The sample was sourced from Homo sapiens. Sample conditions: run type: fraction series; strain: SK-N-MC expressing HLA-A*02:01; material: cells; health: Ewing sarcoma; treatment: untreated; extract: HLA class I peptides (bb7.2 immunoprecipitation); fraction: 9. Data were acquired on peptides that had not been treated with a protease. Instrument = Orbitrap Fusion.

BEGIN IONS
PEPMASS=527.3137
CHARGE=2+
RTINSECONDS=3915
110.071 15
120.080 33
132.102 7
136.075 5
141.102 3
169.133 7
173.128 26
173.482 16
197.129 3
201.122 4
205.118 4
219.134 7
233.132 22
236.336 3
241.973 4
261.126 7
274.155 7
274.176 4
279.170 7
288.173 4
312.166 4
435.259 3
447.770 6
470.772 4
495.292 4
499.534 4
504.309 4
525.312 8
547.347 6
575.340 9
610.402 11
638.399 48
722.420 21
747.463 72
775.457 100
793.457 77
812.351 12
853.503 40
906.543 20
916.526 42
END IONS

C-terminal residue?
Leucine or isoleucine (L/I)

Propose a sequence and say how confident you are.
{"SLPRALHFL": "very strong, 99%"}

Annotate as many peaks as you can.
110.071 imm H; 120.080 imm F; 132.102 y1; 173.128 a2; 201.122 b2; 279.170 y2; 525.312 b5; 575.340 int(PRALH); 610.402 a6; 638.399 b6; 747.463 a7; 775.457 b7; 853.503 y7

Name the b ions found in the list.
b2, b5, b6 and b7.

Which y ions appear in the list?
y1, y2 and y7.